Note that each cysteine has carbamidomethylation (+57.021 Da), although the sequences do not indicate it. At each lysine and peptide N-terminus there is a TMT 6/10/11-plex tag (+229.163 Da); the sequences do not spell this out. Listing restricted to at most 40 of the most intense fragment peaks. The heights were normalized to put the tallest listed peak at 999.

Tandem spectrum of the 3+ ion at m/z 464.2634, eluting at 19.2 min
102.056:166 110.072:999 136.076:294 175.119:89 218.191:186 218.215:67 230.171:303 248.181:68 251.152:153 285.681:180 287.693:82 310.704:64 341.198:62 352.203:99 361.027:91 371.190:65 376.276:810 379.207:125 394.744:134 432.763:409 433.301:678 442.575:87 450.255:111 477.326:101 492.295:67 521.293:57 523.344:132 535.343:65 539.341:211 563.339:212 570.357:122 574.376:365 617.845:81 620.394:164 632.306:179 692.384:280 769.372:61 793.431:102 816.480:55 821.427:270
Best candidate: YGIEEHGK (confidence 0.99)
Formula: C57[13C]8H101N13[15N]2O18; Error: +1.8 ppm; Share of listed intensity explained: 59%; Bonds covered: 6 of 7; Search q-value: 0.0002; Protein: Gap junction alpha-1 protein (Gja1, P08050)
Assigned peaks:
| m/z | ion |
|---|---|
| 102.056 | imm. E |
| 110.072 | imm. H |
| 136.076 | imm. Y |
| 230.171 | cleaved tag |
| 285.681 | y3^2 |
| 341.198 | y4-H2O^2 |
| 376.276 | y1 |
| 433.301 | y2 |
| 450.255 | b2 |
| 535.343 | a3 |
| 563.339 | b3 |
| 570.357 | y3 |
| 692.384 | b4 |
| 793.431 | a5 |
| 821.427 | b5 |

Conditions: Sample from Rattus norvegicus. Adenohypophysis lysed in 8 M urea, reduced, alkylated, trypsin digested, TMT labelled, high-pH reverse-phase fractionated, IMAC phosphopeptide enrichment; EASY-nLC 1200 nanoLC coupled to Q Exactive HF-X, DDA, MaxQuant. Recorded for this sample: material: adenohypophysis; multiplexed conditions: negative control and GnRH (gonadorelin) treated. The proteins were cleaved with trypsin. Fragmentation = HCD.